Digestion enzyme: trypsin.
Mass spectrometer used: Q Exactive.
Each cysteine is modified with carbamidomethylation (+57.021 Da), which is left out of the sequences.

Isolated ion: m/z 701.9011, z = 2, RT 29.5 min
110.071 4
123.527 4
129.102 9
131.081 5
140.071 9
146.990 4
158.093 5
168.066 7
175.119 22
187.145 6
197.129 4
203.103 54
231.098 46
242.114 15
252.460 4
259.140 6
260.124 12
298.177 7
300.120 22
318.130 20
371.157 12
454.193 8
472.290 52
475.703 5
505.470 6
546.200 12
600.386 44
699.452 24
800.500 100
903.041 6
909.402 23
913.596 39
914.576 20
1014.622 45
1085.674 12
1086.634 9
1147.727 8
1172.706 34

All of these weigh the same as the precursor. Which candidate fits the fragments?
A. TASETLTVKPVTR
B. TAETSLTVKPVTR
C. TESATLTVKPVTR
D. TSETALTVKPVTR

C, i.e. TESATLTVKPVTR. Counting the matched b and y ions gives 8 for A, 6 for B, 11 for C and 8 for D.

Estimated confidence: confident
Annotation:
y(1) +R: 175.12
y(4) +PVT: 472.29
y(5) +K: 600.39
y(6) +V: 699.45
y(7) +T: 800.50
y(8) +L: 913.60
y(9) +T: 1014.62
y(10) +A: 1085.67
y(11) +S: 1172.71
b(2) +TE: 231.10
b(3) +S: 318.13
y(1)-NH3: 158.09
y(2)-NH3: 259.14
b(3)-H2O: 300.12
b(4)-H2O: 371.16
a(2): 203.10
int PV: 197.13
int SAT-H2O: 242.11
int SAT: 260.12
int PVT: 298.18